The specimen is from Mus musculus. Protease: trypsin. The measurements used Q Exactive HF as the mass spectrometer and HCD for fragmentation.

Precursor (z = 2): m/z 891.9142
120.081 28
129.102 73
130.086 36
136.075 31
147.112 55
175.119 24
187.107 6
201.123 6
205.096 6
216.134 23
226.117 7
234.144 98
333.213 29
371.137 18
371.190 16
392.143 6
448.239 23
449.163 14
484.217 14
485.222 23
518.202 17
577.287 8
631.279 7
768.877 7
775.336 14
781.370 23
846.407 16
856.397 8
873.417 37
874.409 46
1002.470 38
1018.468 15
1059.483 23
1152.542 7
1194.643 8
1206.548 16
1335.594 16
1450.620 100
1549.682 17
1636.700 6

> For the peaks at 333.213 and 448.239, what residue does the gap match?
Subtraction gives 115.026, which matches the residue mass of aspartate (D) (115.027).

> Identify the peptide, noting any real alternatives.
#1 MDRDLGSVQGFEDVSK [almost certain]

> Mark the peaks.
b13 at 1450.620, y2 at 234.144, y1-18 at 129.102, y1 at 147.112, b8 at 874.409, b9 at 1002.470, y1-17 at 130.086, y3 at 333.213, F immonium at 120.081, b10 at 1059.483, y4 at 448.239, y2-18 at 216.134, y7 at 781.370, b4 at 518.202, b14 at 1549.682, b12 at 1335.594, a8 at 846.407, b11 at 1206.548, internal GFED at 449.163, b7 at 775.336, y5 at 577.287, b8-18 at 856.397, b5 at 631.279, y14^2 at 768.877, y11 at 1152.542, internal FED at 392.143, b15 at 1636.700, internal SV at 187.107, internal GF at 205.096